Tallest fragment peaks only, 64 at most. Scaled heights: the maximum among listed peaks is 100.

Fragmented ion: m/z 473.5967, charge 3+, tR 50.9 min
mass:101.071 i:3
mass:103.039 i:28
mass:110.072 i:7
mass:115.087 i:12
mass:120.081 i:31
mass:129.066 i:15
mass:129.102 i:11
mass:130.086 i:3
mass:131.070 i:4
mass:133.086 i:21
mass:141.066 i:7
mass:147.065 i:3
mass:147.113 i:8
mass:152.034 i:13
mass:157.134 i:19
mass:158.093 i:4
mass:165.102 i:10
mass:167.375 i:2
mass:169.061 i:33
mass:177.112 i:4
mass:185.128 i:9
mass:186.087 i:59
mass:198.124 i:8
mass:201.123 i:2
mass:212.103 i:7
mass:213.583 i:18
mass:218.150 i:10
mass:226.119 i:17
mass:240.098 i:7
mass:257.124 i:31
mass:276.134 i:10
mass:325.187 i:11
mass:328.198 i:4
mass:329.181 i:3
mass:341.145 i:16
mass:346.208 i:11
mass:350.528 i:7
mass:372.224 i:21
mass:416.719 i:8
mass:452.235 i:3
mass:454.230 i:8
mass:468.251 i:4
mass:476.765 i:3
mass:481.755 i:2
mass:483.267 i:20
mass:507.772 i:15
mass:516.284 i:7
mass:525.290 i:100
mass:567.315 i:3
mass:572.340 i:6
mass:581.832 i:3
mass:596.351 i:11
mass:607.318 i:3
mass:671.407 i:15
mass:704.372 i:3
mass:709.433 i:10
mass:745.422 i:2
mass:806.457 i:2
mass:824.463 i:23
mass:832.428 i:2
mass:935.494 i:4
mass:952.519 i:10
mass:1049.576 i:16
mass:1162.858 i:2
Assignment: GQALPQDLLHQAK
Probability: 0.99
Alternative assignments: none in contention
Modified residues: none
Chemical formula: C62H103N19O19
Precursor error: +0.4 ppm
Backbone bonds with an ion: 11 of 12
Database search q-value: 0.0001
Species: Mus musculus
Order not shown by the fragments: G1-Q2
Fragment ions: 147.113: y1, 218.150: y2, 346.208: y3, 483.267: y4, 596.351: y5, 709.433: y6, 824.463: y7, 952.519: y8, 476.765: y8++, 1049.576: y9, 525.290: y9++, 581.832: y10++, 186.087: b2, 257.124: b3, 129.102: y1-H2O, 130.086: y1-NH3, 201.123: y2-NH3, 328.198: y3-H2O, 329.181: y3-NH3, 806.457: y7-H2O, 935.494: y8-NH3, 468.251: y8-NH3++, 516.284: y9-H2O++, 169.061: b2-NH3, 240.098: b3-NH3, 158.093: a2, 157.134: internal-AL-CO, 185.128: internal-AL, 198.124: internal-PQ-CO, 226.119: internal-PQ, 341.145: internal-PQD, 454.230: internal-LPQD, 567.315: internal-PQDLL, 704.372: internal-PQDLLH, 101.071: imm. Q, 110.072: imm. H

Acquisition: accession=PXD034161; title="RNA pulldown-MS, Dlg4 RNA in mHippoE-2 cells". Organism of origin: Mus musculus. Conditions of this sample: strain: mHippoE-2; material: hippocampal cell line lysate; extract: RNA pulldown, streptavidin-agarose, biotin elution. Digestion protease: trypsin. Tandem mass spectra were obtained on Q Exactive HF.